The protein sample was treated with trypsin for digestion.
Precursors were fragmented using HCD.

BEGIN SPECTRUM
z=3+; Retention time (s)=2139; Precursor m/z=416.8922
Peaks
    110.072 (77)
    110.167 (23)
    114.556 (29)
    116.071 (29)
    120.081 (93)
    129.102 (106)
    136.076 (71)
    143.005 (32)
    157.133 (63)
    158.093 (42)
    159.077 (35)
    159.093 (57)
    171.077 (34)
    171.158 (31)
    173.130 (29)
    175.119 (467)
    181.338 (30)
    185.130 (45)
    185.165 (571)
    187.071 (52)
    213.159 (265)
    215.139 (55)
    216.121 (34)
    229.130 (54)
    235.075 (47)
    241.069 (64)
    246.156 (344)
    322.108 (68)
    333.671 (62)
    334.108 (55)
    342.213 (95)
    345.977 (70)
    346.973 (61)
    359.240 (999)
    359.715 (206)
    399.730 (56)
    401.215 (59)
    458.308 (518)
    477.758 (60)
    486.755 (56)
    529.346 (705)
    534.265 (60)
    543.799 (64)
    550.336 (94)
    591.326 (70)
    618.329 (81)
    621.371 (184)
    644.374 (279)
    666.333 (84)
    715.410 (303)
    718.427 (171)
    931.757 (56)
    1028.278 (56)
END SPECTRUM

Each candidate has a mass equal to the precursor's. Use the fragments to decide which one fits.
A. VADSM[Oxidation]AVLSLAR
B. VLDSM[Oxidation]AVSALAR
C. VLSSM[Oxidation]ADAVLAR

VLSSM[Oxidation]ADAVLAR, choice C. Ion types: b and y; matched: 3 for A, 4 for B and 8 for C.

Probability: 99%
What each peak is:
| m/z | ion |
|---|---|
| 157.133 | internal-LA-CO |
| 158.093 | y1-NH3 |
| 159.077 | internal-AD-CO |
| 175.119 | y1 |
| 185.130 | internal-LA |
| 185.165 | a2 |
| 187.071 | internal-AD |
| 213.159 | b2 |
| 229.130 | y2-NH3 |
| 235.075 | internal-SM[Oxidation] |
| 246.156 | y2 |
| 322.108 | internal-SSM[Oxidation] |
| 334.108 | internal-M[Oxidation]AD |
| 342.213 | y3-NH3 |
| 359.240 | y3 |
| 458.308 | y4 |
| 529.346 | y5 |
| 644.374 | y6 |
| 715.410 | y7 |